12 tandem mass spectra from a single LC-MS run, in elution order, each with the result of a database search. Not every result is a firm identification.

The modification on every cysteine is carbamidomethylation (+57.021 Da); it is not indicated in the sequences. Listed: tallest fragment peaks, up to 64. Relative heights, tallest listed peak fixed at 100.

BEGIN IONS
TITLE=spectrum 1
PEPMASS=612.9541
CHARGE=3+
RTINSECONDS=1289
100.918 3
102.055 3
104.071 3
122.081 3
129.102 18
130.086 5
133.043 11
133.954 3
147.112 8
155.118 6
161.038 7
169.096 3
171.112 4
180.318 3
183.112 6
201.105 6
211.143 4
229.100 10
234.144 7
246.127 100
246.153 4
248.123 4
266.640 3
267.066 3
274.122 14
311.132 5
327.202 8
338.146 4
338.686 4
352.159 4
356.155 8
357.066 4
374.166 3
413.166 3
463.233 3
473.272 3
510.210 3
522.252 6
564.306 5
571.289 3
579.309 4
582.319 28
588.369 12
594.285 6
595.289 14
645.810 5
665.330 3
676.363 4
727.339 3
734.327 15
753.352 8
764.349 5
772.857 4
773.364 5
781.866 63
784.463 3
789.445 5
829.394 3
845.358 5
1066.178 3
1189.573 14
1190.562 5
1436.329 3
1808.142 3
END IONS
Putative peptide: CIGGGTTPTKEPDNSSSK via the M+1 peak
Probability: 0.90
Fragment assignments: 102.055 = imm(E) | 129.102 = y1-H2O | 130.086 = y1-NH3 | 133.043 = a1 | 147.112 = y1 | 171.112 = internal IG | 234.144 = y2 | 246.127 = a2 | 274.122 = b2 | 327.202 = internal PTK | 522.252 = y5 | 595.289 = y11++ | 645.810 = y12++ | 734.327 = y7 | 753.352 = y15++ | 772.857 = y16-H2O++ | 773.364 = y16-NH3++ | 781.866 = y16++ | 829.394 = y17-H2O++ | 845.358 = b17++ | 1189.573 = y11

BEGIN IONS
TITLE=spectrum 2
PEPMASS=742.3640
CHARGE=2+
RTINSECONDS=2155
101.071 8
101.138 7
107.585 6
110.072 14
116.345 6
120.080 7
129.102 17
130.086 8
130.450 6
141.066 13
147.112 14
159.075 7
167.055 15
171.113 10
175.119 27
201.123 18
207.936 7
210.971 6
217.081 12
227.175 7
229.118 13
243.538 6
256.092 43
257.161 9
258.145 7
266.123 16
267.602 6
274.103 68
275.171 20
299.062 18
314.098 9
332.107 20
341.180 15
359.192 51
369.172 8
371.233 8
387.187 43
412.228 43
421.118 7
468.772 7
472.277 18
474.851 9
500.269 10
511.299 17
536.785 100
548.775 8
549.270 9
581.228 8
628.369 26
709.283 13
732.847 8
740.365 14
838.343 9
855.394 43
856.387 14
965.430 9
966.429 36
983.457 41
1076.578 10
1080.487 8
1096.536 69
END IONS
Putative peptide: GTDILQDNDVHQK via the M+1 peak
Probability: 0.99
Fragment assignments: 101.071 = imm(Q) | 110.072 = imm(H) | 129.102 = y1-H2O | 130.086 = y1-NH3 | 141.066 = b2-H2O | 147.112 = y1 | 159.075 = b2 | 201.123 = internal DI-CO | 217.081 = internal TD | 227.175 = internal IL | 229.118 = internal DI | 256.092 = b3-H2O | 257.161 = y2-H2O | 258.145 = y2-NH3 | 266.123 = internal HQ | 274.103 = b3 | 275.171 = y2 | 359.192 = a4 | 369.172 = b4-H2O | 387.187 = b4 | 412.228 = y3 | 472.277 = a5 | 500.269 = b5 | 511.299 = y4 | 548.775 = y9++ | 732.847 = parent-H2O++ | 740.365 = y6 | 855.394 = y7 | 965.430 = y8-H2O | 966.429 = y8-NH3 | 983.457 = y8 | 1096.536 = y9

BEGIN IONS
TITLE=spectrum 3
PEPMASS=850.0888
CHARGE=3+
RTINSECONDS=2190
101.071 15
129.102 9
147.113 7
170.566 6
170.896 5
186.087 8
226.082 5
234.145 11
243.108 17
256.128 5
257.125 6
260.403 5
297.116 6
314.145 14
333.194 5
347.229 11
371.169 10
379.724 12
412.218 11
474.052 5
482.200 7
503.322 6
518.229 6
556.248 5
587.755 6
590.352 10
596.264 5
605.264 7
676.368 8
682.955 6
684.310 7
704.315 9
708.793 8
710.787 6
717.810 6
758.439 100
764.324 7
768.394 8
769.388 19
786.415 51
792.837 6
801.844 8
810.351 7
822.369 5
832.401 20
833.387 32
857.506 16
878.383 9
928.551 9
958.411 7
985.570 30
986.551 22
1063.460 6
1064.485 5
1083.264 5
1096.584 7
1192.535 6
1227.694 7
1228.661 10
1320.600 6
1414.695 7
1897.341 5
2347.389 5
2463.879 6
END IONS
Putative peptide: ANQQNQHQNQQN[Deamidated]QGAVPASGVLSK via the M+1 peak
Probability: 0.75
Lower-ranked matches: ANQQNQHQNQQNQGAVPASGVLSK via the M+2 peak (prob. 0.10)
Fragment assignments, assuming the first: 101.071 = imm(Q) | 129.102 = y1-H2O | 147.113 = y1 | 186.087 = b2 | 234.145 = y2 | 243.108 = internal NQ | 256.128 = internal PAS | 257.125 = internal QQ | 297.116 = b3-NH3 | 314.145 = b3 | 347.229 = y3 | 371.169 = internal NQQ | 379.724 = y8++ | 412.218 = internal PASGV | 503.322 = y5 | 556.248 = b5 | 587.755 = b10-NH3++ | 590.352 = y6 | 596.264 = b10++ | 684.310 = b6 | 717.810 = b12++ | 758.439 = y8 | 801.844 = b14-NH3++ | 810.351 = b14++ | 857.506 = y9 | 928.551 = y10 | 985.570 = y11 | 1063.460 = b9 | 1228.661 = y13

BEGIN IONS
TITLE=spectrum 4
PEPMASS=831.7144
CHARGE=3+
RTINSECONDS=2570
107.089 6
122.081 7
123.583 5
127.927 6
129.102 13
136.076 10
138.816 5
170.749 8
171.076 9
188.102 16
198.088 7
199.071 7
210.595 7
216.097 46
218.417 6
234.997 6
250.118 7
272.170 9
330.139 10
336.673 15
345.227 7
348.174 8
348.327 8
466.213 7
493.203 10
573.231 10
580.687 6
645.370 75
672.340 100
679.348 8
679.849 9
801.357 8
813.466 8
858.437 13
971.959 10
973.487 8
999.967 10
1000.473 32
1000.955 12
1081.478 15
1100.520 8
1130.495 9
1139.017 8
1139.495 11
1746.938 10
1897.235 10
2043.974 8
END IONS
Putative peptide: NTNYGGSYYDKQQNSVPQANSR via the M+2 peak
Probability: 0.60
Fragment assignments: 136.076 = imm(Y) | 188.102 = a2 | 198.088 = b2-H2O | 199.071 = b2-NH3 | 216.097 = b2 | 330.139 = b3 | 336.673 = y6++ | 493.203 = b4 | 672.340 = y6 | 858.437 = y8 | 999.967 = y18++ | 1000.473 = y18++ isotope

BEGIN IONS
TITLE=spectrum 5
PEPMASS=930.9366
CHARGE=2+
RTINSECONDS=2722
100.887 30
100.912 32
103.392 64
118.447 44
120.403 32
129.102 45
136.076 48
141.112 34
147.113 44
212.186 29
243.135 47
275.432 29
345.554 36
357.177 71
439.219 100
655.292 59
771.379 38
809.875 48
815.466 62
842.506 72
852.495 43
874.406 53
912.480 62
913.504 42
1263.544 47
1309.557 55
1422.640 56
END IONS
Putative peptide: IENLQTHDN[Deamidated]NEIYEK
Probability: 0.50
Lower-ranked matches: IENLQTHDNN[Deamidated]EIYEK (prob. 0.40)
Fragment assignments, assuming the first: 129.102 = y1-H2O | 136.076 = imm(Y) | 147.113 = y1 | 243.135 = b2 | 357.177 = b3 | 439.219 = y3 | 655.292 = b11++ | 809.875 = y13++ | 874.406 = y14++ | 1263.544 = y10 | 1309.557 = b11 | 1422.640 = b12

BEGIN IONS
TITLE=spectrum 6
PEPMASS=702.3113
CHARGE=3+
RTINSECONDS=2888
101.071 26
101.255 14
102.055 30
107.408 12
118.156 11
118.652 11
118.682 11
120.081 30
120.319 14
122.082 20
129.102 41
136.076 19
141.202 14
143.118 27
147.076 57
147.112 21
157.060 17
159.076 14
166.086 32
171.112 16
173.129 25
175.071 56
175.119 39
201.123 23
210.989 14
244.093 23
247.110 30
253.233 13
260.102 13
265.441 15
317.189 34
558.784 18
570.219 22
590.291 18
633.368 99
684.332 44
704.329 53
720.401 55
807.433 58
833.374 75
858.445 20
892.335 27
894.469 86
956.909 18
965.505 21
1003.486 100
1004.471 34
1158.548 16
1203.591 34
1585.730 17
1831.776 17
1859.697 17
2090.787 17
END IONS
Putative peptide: SSSEDKENM[Oxidation]DASSSPLTFR via the M+1 peak
Probability: 0.90
Fragment assignments: 102.055 = imm(E) | 120.081 = imm(F) | 147.076 = a2 | 157.060 = b2-H2O | 175.071 = b2 | 175.119 = y1 | 244.093 = b3-H2O | 317.189 = y5++ | 570.219 = b10++ | 633.368 = y5 | 720.401 = y6 | 807.433 = y7 | 894.469 = y8 | 965.505 = y9

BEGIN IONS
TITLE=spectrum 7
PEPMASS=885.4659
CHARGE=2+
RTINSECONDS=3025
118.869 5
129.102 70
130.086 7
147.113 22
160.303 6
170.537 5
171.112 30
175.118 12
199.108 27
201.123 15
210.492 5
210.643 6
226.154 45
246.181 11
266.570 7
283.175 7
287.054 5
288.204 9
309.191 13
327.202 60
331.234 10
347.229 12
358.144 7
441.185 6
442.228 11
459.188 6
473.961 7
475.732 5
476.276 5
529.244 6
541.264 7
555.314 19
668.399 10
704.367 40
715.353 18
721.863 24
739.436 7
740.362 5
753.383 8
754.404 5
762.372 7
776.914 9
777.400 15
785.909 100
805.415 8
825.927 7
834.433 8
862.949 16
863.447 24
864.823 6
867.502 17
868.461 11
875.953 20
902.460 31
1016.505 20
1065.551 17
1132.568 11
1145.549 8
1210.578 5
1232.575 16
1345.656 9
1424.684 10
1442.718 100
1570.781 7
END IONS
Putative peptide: TPKPLSENPTPMETVK via the M+1 peak
Probability: 0.99
Fragment assignments: 129.102 = y1-H2O | 130.086 = y1-NH3 | 147.113 = y1 | 171.112 = a2 | 199.108 = b2 | 201.123 = internal LS | 226.154 = internal PK | 246.181 = y2 | 309.191 = b3-H2O | 327.202 = b3 | 347.229 = y3 | 358.144 = internal PME | 459.188 = internal TPME | 476.276 = y4 | 541.264 = internal PLSEN | 704.367 = y6 | 721.863 = y13++ | 762.372 = b14++ | 776.914 = y14-H2O++ | 777.400 = y14-NH3++ | 785.909 = y14++ | 805.415 = y7 | 825.927 = y15-NH3++ | 834.433 = y15++ | 875.953 = parent-H2O++ | 902.460 = y8 | 1016.505 = y9 | 1065.551 = b10 | 1145.549 = y10 | 1232.575 = y11 | 1345.656 = y12 | 1442.718 = y13

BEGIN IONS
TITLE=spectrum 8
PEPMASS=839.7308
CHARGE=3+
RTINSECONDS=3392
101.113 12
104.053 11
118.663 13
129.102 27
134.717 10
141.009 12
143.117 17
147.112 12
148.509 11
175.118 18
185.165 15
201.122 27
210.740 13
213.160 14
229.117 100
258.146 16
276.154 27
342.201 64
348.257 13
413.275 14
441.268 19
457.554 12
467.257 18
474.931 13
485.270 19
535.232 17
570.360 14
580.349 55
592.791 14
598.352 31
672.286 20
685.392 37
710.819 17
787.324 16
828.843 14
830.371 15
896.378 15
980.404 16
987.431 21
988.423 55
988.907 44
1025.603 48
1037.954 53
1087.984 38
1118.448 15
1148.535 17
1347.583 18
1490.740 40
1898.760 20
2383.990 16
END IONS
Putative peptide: VEIVVGEDKENANMSIDHSGDEK via the M+2 peak
Probability: 0.98
Fragment assignments: 104.053 = imm(M) | 129.102 = y1-H2O | 147.112 = y1 | 185.165 = internal IV-CO | 201.122 = a2 | 213.160 = internal IV | 229.117 = b2 | 258.146 = y2-H2O | 276.154 = y2 | 342.201 = b3 | 413.275 = a4 | 441.268 = b4 | 485.270 = b9++ | 535.232 = y5 | 672.286 = y6 | 787.324 = y7 | 987.431 = y9 | 988.423 = y18++ | 1037.954 = y19++

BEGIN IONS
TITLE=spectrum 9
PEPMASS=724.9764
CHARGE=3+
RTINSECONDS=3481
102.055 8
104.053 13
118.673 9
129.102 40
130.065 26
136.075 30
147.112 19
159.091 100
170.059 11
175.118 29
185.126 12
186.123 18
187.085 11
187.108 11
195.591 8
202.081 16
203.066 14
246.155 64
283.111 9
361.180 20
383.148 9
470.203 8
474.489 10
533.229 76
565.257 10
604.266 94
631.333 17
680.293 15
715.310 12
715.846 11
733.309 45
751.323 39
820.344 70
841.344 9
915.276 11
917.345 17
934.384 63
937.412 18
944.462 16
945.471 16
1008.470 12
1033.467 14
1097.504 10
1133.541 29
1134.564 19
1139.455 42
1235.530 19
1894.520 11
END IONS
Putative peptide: GKEYSDAWSDVNSEAGDDAR via the M+1 peak
Probability: 0.99
Fragment assignments: 102.055 = imm(E) | 136.075 = imm(Y) | 159.091 = imm(W) | 175.118 = y1 | 186.123 = b2 | 202.081 = internal NS | 203.066 = internal SD | 246.155 = y2 | 361.180 = y3 | 533.229 = y5 | 565.257 = b5 | 604.266 = y6 | 680.293 = b6 | 715.310 = y7-H2O | 733.309 = y7 | 751.323 = b7 | 820.344 = y8 | 917.345 = y9-NH3 | 934.384 = y9 | 937.412 = b8 | 1033.467 = y10 | 1139.455 = b10 | 1235.530 = y12

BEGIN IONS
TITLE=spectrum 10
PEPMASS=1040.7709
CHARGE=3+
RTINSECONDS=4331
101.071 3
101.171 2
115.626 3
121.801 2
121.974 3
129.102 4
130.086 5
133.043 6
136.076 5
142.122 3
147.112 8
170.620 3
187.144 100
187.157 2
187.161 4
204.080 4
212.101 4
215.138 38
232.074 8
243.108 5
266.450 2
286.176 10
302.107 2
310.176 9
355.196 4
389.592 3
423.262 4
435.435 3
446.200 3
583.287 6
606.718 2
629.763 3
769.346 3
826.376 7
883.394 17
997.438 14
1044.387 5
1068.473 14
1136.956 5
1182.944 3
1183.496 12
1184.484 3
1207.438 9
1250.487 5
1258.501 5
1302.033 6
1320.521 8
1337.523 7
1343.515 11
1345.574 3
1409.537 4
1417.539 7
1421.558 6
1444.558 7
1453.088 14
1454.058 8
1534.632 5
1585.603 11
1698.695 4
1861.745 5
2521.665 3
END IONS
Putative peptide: TIACASDECHLYINQCDANGGGECLYK via the M+1 peak
Probability: 0.99
Fragment assignments: 101.071 = imm(Q) | 129.102 = y1-H2O | 130.086 = y1-NH3 | 133.043 = imm(C(cam)) | 136.076 = imm(Y) | 147.112 = y1 | 187.144 = a2 | 204.080 = internal AC-CO | 215.138 = b2 | 232.074 = internal AC | 243.108 = internal NQ | 286.176 = b3 | 310.176 = y2 | 423.262 = y3 | 446.200 = b4 | 583.287 = y4 | 629.763 = b11++ | 769.346 = y6 | 826.376 = y7 | 883.394 = y8 | 997.438 = y9 | 1068.473 = y10 | 1183.496 = y11 | 1258.501 = b11 | 1302.033 = y22++ | 1343.515 = y12 | 1421.558 = b12 | 1444.558 = y25-NH3++ | 1453.088 = y25++ | 1698.695 = y15

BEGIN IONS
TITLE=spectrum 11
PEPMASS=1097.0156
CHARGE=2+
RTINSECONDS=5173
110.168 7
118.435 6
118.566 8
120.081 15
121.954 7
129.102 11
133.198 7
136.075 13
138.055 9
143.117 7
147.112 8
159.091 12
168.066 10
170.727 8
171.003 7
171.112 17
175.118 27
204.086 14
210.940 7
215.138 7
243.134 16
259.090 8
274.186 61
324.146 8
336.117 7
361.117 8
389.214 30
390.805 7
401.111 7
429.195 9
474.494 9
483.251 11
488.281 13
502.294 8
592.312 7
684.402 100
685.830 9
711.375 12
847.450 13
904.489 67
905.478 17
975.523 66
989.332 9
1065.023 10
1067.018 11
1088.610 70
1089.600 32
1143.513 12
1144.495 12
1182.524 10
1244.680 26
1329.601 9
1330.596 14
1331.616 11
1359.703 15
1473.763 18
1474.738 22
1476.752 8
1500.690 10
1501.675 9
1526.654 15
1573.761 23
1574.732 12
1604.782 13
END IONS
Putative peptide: GLEECMNN[Deamidated]GVLAGYPVVDVR
Probability: 0.95
Fragment assignments: 136.075 = imm(Y) | 143.117 = a2 | 171.112 = b2 | 175.118 = y1 | 215.138 = internal LE-CO | 243.134 = internal LE | 259.090 = internal EE | 274.186 = y2 | 361.117 = internal MNN[Deamidated] | 389.214 = y3 | 429.195 = b4 | 488.281 = y4 | 684.402 = y6 | 904.489 = y8 | 975.523 = y9 | 989.332 = b9-NH3 | 1088.610 = y10 | 1244.680 = y12 | 1473.763 = y14

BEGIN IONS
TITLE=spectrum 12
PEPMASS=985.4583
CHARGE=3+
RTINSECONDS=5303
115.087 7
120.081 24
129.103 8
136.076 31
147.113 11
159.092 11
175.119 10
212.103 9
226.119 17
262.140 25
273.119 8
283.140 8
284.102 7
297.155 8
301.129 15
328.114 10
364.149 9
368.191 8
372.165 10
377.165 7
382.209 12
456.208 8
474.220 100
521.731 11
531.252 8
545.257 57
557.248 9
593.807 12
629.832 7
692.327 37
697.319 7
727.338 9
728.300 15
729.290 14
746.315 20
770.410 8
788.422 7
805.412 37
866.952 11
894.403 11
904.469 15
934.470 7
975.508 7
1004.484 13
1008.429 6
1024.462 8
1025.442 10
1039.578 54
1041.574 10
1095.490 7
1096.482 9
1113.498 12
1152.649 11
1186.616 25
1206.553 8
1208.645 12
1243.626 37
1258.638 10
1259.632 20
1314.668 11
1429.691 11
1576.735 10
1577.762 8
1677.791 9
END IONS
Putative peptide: WNASEGTPQAAYTFDAGPNAVLFAPDDK via the M+1 peak
Probability: 0.99
Fragment assignments: 120.081 = imm(F) | 129.103 = y1-H2O | 136.076 = imm(Y) | 147.113 = y1 | 159.092 = imm(W) | 212.103 = internal PN | 226.119 = internal PQ | 262.140 = y2 | 273.119 = internal NAS | 283.140 = internal PNA | 284.102 = b2-NH3 | 297.155 = internal PQA | 301.129 = b2 | 328.114 = internal PDD | 364.149 = internal TFD | 368.191 = internal PQAA | 372.165 = b3 | 377.165 = y3 | 382.209 = internal PNAV | 456.208 = y4-H2O | 474.220 = y4 | 531.252 = internal PQAAY | 545.257 = y5 | 593.807 = y11++ | 692.327 = y6 | 728.300 = b7-H2O | 729.290 = b7-NH3 | 746.315 = b7 | 805.412 = y7 | 904.469 = y8 | 975.508 = y9 | 1024.462 = b10-H2O | 1025.442 = b10-NH3 | 1095.490 = b11-H2O | 1096.482 = b11-NH3 | 1113.498 = b11 | 1186.616 = y11 | 1243.626 = y12 | 1314.668 = y13 | 1429.691 = y14 | 1576.735 = y15 | 1677.791 = y16

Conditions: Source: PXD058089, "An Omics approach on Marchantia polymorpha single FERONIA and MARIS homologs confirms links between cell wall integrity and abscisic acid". This sample is of Marchantia polymorpha origin. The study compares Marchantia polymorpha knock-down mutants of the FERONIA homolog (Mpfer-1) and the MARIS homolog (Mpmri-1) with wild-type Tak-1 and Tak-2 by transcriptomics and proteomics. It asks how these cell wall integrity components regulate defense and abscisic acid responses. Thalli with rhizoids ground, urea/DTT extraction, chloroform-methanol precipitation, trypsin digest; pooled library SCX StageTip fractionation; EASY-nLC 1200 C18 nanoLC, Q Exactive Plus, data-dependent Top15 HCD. Conditions of this sample: run type: fraction series; material: thallus with rhizoids; pooled conditions: Tak-1, Tak-2, Mpfer-1, Mpmri-1; extract: strong cation exchange fractionation; fraction: SCX fraction 6. The protease used was trypsin. Instrument and fragmentation method: Q Exactive Plus, HCD.